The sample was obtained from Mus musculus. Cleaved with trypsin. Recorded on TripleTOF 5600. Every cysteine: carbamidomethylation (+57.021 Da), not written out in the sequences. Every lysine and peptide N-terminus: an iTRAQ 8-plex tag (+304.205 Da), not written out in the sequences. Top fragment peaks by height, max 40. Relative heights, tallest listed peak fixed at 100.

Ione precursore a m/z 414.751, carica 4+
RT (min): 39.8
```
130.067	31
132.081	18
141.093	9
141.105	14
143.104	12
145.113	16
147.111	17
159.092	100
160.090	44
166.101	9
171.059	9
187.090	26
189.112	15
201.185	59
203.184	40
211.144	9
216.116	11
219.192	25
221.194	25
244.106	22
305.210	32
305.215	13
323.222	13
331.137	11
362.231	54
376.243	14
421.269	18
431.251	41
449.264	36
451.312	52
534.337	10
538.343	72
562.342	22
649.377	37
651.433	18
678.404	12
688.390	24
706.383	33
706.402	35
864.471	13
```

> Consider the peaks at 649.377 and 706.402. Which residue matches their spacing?
The two peaks differ by 57.025; this matches glycine (G), residue mass 57.021.

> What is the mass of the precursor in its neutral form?
It is 1654.975 Da, since (m/z − 1.00728) × 4 gives that value.

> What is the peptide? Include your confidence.
GSLSGWILSK
ID confidence: 99%

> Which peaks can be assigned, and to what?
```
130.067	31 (unassigned)
132.081	18 (unassigned)
141.093	9 (unassigned)
141.105	14 (unassigned)
143.104	12 (unassigned)
145.113	16 (unassigned)
147.111	17 (unassigned)
159.092	100 (immonium W)
160.090	44 (unassigned)
166.101	9 (unassigned)
171.059	9 (unassigned)
187.090	26 (unassigned)
189.112	15 (unassigned)
201.185	59 (unassigned)
203.184	40 (unassigned)
211.144	9 (unassigned)
216.116	11 (unassigned)
219.192	25 (unassigned)
221.194	25 (unassigned)
244.106	22 (int GW)
305.210	32 (cleaved tag)
305.215	13 (unassigned)
323.222	13 (unassigned)
331.137	11 (int SGW)
362.231	54 (b1)
376.243	14 (unassigned)
421.269	18 (a2)
431.251	41 (b2-H2O)
449.264	36 (b2)
451.312	52 (y1)
534.337	10 (unassigned)
538.343	72 (y2)
562.342	22 (b3)
649.377	37 (b4)
651.433	18 (y3)
678.404	12 (a5)
688.390	24 (b5-H2O)
706.383	33 (unassigned)
706.402	35 (b5)
864.471	13 (unassigned)
```

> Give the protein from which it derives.
Calnexin (Canx, P35564), residues 79 to 88.

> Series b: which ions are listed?
b1, b2, b3, b4 and b5.

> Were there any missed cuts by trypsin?
It has none.